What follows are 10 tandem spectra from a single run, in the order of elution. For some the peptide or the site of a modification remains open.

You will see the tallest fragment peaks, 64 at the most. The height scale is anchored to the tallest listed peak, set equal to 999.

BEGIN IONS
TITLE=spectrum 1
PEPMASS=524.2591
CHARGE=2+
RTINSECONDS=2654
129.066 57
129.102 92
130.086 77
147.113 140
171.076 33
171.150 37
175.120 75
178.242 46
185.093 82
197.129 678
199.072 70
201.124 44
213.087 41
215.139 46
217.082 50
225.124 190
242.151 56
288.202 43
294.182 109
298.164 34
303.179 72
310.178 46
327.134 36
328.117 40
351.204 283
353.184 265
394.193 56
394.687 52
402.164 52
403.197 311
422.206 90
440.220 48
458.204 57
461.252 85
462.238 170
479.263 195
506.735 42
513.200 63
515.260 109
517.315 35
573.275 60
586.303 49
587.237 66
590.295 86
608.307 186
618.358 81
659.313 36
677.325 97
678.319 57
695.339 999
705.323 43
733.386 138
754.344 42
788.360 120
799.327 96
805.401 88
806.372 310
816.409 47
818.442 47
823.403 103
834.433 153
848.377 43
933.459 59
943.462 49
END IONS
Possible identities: unknown

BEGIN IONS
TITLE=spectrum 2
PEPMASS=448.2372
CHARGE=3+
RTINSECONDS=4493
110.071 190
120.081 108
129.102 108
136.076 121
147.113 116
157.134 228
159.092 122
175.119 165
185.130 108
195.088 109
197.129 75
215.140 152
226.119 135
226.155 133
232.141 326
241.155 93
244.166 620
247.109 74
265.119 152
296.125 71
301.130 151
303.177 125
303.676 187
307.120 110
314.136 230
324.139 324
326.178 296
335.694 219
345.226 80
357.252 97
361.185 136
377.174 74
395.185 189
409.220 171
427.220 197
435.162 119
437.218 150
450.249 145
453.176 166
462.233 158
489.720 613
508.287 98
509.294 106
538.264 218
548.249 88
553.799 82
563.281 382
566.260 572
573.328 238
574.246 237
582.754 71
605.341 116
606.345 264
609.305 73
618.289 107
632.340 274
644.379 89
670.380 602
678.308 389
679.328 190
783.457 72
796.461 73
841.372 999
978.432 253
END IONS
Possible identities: no peptide assigned

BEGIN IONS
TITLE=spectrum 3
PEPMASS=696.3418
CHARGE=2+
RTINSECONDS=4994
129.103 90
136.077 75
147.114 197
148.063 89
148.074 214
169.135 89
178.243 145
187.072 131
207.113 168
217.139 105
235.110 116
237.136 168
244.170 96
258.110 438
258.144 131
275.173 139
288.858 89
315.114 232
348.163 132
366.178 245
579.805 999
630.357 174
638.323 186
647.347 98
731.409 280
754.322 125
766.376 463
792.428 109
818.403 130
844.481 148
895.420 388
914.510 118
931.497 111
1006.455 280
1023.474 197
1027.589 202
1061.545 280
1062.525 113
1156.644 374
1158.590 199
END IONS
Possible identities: unassigned

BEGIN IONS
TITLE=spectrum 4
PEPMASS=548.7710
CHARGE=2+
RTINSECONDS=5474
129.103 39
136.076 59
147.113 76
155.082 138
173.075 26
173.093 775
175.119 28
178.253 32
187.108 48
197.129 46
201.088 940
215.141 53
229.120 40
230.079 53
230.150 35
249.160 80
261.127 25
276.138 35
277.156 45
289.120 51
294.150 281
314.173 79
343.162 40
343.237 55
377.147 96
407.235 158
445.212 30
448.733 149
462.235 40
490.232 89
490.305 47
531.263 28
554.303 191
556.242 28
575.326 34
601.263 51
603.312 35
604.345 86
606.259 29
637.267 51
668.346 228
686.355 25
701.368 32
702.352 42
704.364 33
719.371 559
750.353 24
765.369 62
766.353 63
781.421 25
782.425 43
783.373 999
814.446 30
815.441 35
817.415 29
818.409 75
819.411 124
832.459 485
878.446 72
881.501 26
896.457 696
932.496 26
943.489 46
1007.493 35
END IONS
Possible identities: unknown

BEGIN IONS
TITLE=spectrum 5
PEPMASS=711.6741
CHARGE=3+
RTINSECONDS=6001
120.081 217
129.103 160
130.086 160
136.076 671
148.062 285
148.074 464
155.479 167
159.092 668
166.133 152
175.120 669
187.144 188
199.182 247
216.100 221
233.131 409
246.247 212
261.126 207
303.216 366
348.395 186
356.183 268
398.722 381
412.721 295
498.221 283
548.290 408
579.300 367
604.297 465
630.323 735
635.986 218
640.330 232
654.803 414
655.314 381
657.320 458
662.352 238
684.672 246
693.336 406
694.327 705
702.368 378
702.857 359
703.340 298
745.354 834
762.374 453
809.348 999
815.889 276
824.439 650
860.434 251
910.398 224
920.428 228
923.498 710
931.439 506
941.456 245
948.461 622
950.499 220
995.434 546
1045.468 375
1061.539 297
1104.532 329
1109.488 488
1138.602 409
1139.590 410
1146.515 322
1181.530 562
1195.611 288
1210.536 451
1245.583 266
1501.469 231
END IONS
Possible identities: no confident match

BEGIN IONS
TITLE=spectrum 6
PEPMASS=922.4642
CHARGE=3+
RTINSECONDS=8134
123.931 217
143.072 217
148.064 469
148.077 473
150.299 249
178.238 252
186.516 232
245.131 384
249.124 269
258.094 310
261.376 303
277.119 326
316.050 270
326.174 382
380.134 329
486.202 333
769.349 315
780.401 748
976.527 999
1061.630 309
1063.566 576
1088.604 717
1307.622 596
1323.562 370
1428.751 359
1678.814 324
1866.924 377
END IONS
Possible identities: {"KYTPEVLGTVPC[+57.0215]LDESPVTNYLNR": "60%"}
Identified fragments: int. PEV (326.174), int. PC[+57.0215]LD (486.202), y6 (780.401), y8 (976.527), y9 (1063.566), b10 (1088.604), y11 (1307.622)

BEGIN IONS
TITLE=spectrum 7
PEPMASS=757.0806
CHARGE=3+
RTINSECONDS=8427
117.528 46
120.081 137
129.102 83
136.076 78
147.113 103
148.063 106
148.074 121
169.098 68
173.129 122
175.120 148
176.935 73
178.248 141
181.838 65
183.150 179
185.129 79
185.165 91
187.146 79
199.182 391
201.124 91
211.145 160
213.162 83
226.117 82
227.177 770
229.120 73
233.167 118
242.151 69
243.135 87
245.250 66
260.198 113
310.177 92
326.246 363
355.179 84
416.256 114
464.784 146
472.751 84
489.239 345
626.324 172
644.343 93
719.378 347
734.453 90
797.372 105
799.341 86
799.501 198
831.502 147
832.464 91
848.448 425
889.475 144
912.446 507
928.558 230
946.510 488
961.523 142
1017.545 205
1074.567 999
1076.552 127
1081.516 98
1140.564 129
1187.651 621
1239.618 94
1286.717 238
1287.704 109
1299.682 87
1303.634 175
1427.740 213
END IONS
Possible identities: {"LFPAWVKPGDTEPPPLLTYK": "90%"}
Identified fragments: imm(F) (120.081), y1-H2O (129.102), imm(Y) (136.076), y1 (147.113), a2 (233.167), y2 (310.177), y7²⁺ (416.256), y8²⁺ (464.784), y6 (734.453), y7 (831.502), y8 (928.558), y13 (1427.740)

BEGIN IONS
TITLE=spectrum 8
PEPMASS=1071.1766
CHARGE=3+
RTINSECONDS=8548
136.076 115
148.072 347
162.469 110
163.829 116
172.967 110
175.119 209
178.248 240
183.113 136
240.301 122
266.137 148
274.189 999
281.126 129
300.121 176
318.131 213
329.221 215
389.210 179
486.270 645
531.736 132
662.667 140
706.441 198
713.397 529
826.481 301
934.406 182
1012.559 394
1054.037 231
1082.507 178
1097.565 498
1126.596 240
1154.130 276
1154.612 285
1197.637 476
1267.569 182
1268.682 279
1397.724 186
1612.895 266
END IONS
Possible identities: unidentified

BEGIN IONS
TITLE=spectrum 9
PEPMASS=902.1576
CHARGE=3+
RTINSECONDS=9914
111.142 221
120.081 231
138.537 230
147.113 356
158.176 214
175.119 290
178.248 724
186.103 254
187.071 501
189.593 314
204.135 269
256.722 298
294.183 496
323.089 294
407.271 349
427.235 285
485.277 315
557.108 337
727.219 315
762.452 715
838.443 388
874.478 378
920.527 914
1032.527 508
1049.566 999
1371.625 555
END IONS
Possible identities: {"FGTILTGNVLVDPTNLESAGNAIIFK": "60%"}
Identified fragments: imm(F) (120.081), y1 (147.113), y3²⁺ (204.135), y2 (294.183), y3 (407.271), y7 (762.452), y9 (920.527), y10-NH3 (1032.527), y10 (1049.566)

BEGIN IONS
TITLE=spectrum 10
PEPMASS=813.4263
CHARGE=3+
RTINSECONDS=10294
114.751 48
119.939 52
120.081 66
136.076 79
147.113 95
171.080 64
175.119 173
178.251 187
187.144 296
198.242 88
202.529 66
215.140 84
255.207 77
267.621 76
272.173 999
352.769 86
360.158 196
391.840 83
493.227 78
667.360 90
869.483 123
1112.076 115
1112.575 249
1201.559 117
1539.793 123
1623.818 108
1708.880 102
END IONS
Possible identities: no reliable match

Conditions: Sample: Caenorhabditis elegans. About 1,500 worms per replicate were lysed with SDS/guanidinium buffer, sonicated with glass beads, reduced, alkylated and digested by SP3. Label-free DDA HCD nanoLC-MS/MS used a 2 h gradient on a 50 cm C18 column with an Orbitrap Fusion Lumos. Sample conditions: material: whole body; genotype: wild type; treatment: Pseudomonas lurida MYb11; time: 12 h post L4 (young adult); medium: peptone-free medium plates. Cleavage enzyme: trypsin. MS instrument: Orbitrap Fusion Lumos | fragmentation: HCD.